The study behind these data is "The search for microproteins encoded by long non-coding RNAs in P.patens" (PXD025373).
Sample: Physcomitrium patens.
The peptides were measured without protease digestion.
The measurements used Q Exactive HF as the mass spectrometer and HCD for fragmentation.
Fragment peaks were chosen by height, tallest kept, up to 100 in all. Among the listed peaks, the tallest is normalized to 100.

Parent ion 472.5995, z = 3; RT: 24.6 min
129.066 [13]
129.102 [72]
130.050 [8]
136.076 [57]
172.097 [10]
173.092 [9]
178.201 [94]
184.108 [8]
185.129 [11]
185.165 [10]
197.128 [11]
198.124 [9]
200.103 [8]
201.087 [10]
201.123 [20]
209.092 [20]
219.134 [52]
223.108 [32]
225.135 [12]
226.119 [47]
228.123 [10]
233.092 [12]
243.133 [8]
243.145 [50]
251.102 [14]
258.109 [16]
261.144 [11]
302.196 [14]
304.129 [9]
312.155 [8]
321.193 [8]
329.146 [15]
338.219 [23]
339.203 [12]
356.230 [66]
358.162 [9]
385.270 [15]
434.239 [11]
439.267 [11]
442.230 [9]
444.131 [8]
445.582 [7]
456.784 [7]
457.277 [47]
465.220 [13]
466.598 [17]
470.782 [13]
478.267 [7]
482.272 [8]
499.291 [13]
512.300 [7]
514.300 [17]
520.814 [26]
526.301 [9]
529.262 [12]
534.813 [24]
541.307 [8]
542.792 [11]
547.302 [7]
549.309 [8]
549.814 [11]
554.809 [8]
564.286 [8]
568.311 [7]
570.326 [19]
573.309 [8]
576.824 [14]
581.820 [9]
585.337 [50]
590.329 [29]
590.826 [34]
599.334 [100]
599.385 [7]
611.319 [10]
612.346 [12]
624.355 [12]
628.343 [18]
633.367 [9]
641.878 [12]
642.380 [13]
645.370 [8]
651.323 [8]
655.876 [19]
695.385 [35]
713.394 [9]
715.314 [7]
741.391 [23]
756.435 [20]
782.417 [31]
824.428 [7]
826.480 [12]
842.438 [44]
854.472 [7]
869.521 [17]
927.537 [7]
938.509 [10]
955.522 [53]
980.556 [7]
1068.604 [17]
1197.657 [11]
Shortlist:
#1 NKLTGNKLAGAELS, 0.99
Formula: C60H106N18O21 | Monoisotopic mass: 1414.7780 Da | Intensity explained: 40% | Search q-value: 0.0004 | Measured neutral mass: 1414.777 Da
Annotated peaks:
  200.103 internal AGA
  201.123 y2-H2O
  219.134 y2
  225.135 b2-H2O
  226.119 b2-NH3
  243.145 b2
  258.109 internal GAE
  329.146 internal AGAE
  338.219 b3-H2O
  339.203 b3-NH3
  356.230 b3
  439.267 b4-H2O
  457.277 b4
  466.598 p-H2O+++
  470.782 b9++
  499.291 b10++
  514.300 b5
  526.301 b11-NH3++
  529.262 y6-H2O
  534.813 b11++
  590.329 b12-H2O++
  590.826 b12-NH3++
  599.334 b12++
  611.319 b6-NH3
  628.343 b6
  655.876 b13++
  756.435 b7
  869.521 b8
  980.556 b10-NH3
  1197.657 b12